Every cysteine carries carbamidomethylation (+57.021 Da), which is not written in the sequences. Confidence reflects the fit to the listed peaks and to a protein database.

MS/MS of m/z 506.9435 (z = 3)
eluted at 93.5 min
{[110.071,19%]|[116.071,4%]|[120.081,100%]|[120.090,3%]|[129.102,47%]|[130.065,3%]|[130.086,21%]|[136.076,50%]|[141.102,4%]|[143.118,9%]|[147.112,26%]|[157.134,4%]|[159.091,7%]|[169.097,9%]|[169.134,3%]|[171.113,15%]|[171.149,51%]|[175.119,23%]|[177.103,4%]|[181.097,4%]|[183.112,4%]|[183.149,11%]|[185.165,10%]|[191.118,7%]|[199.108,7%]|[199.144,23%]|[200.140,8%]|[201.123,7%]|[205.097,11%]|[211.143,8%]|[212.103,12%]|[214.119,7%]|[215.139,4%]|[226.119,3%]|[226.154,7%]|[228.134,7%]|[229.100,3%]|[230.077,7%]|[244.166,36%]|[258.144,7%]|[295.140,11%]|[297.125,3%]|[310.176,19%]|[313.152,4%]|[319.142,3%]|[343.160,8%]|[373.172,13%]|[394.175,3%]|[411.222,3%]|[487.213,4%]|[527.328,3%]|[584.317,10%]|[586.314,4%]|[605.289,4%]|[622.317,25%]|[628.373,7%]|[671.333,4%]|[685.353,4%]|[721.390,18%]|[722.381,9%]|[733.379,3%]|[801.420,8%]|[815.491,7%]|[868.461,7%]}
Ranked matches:
- VVSGLDNLVNPTYK - 99%
Modifications: none
Calculated monoisotopic mass: 1517.8090 Da
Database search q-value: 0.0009
Ion assignments: a2 = 171.149 | imm(Y) = 136.076 | y1-H2O = 129.102 | y1 = 147.112 | y5 = 622.317 | b2 = 199.144 | y1-NH3 = 130.086 | y2 = 310.176 | y6 = 721.390 | int(SGLD) = 373.172 | int(NPT-H2O) = 295.140 | int(LDN) = 343.160 | int(SGL) = 258.144 | y5-NH3 = 605.289 | b7 = 685.353 | int(NPT) = 313.152 | y3 = 411.222

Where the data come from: Source organism: Glycine max. Proteins were proteolysed with trypsin. Instrument of acquisition: Q Exactive HF.